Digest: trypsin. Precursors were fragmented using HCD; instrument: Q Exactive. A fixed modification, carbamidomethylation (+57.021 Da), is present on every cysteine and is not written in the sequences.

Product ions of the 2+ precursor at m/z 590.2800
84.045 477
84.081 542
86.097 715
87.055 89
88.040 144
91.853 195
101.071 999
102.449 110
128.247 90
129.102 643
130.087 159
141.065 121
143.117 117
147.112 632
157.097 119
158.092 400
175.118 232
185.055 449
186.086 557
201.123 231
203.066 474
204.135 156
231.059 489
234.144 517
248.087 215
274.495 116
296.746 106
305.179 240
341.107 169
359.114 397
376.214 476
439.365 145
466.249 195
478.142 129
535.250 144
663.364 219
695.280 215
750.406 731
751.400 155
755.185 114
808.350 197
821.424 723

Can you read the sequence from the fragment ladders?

The precursor is at m/z 590.2800, its charge is 2+, and its neutral mass is 1178.545 Da.

y-ion ladder, read starting at the C-terminus, from H2O plus a proton (19.018):
y1 147.112: +128.094 = K
y2 234.144: +87.032 = S
y3 305.179: +71.035 = A
y4 376.214: +71.035 = A
y ion 663.364: +287.150 = a gap, perhaps M + R
y ion 750.406: +87.042 = S
y ion 821.424: +71.018 = A
Difference between MH+ and the last y ion: 358.13 = a gap (residues unknown)

b series read N-terminus first; origin at a proton (1.007):
b2 231.059: +230.052 = a mass that would fit D + D
b3 359.114: +128.055 = Q

That gives [230.052]QAS[287.150]AASK; these steps do not settle the rest.

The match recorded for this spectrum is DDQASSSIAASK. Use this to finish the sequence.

230.052 = DD (calculated 230.054)
287.150 = SSI (calculated 287.148)
Its calculated mass is 1178.542 Da, and the precursor gives 1178.545.

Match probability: 90%
Explained peaks:
| m/z | ion |
|---|---|
| 101.071 | imm(Q) |
| 750.406 | y8 |
| 821.424 | y9 |
| 86.097 | imm(L/I) |
| 129.102 | y1-H2O |
| 147.112 | y1 |
| 84.081 | imm(K-NH3) |
| 234.144 | y2 |
| 231.059 | b2 |
| 84.045 | imm(Q-NH3) |
| 376.214 | y4 |
| 203.066 | a2 |
| 359.114 | b3 |
| 305.179 | y3 |
| 201.123 | internal SI |
| 663.364 | y7 |
| 466.249 | y10-H2O++ |
| 341.107 | b3-H2O |
| 130.087 | y1-NH3 |
| 88.040 | a1 |